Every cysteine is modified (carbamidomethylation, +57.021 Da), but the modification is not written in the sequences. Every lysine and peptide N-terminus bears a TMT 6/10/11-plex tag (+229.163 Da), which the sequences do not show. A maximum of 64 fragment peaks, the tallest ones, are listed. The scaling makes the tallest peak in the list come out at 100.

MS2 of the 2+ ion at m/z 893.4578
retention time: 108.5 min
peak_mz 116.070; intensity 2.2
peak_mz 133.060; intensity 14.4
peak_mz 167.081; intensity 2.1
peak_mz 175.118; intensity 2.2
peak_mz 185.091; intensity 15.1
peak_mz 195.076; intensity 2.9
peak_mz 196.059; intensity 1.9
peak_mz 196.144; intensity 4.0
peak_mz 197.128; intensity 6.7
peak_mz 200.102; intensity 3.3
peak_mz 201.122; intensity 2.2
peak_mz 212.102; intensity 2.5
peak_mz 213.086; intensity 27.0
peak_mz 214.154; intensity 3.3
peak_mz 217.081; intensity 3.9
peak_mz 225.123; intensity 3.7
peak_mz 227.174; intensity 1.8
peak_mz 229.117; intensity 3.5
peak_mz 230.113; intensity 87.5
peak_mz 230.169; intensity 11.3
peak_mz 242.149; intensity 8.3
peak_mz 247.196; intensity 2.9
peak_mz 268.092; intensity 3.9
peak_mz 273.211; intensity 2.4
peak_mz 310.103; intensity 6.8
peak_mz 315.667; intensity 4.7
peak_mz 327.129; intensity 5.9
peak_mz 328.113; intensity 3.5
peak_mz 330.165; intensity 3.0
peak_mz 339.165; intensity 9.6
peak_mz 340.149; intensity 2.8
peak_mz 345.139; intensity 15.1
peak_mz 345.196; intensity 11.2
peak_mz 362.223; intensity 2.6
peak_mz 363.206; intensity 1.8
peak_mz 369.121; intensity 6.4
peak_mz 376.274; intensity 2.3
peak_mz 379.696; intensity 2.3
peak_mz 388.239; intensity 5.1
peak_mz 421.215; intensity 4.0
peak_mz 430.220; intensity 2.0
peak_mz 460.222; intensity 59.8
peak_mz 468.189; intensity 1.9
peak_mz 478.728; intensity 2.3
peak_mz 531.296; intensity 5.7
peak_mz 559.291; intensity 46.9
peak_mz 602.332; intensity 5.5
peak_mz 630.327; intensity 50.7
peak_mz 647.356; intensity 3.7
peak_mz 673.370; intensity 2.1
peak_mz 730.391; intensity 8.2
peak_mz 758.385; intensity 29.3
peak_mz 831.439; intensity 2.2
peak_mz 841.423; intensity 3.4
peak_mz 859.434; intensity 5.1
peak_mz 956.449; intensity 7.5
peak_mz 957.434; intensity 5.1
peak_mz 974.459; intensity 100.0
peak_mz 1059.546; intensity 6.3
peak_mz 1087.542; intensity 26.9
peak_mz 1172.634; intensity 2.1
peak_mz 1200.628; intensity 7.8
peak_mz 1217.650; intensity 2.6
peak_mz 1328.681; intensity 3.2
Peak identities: y1 (133.060); y2 (230.113); y3 (345.139); b1 (345.196); b2 (460.222); b3 (559.291); b4 (630.327); b5 (758.385); b6 (859.434); b7 (974.459); b8 (1087.542); b9 (1200.628); b10 (1328.681); y2-H2O (212.102); y2-NH3 (213.086); y3-H2O (327.129); y3-NH3 (328.113); b6-H2O (841.423); b7-H2O (956.449); b7-NH3 (957.434); a3 (531.296); a4 (602.332); a5 (730.391); a6 (831.439); a8 (1059.546); a9 (1172.634); int(AQ) (200.102); int(DL-CO) (201.122); int(LQ-CO) (214.154); int(TD) (217.081); int(LL) (227.174); int(DL) (229.117); int(LQ) (242.149); int(TDL) (330.165); whole tag (230.169)
Sequence: DDVAQTDLLQIDPN (0.99)
PTMs: only the fixed ones | Mass error: +0.9 ppm | Share of listed intensity explained: 84% | Cleavages seen: 13 of 13 | Source protein: Amino acid transporter heavy chain SLC3A2 (SLC3A2, P08195) | Location: 270-283 | Organism: Homo sapiens | Neutral mass: 1784.901 Da | Stretches of unproven order: none

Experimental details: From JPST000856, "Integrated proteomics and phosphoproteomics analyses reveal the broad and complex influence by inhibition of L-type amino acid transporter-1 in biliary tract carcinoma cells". The sample was obtained from Homo sapiens. Sample conditions: strain: KKU-213; material: biliary tract cancer cells; extract: whole proteome. Enzyme used for proteolysis: trypsin. Instrument for these spectra: Q Exactive.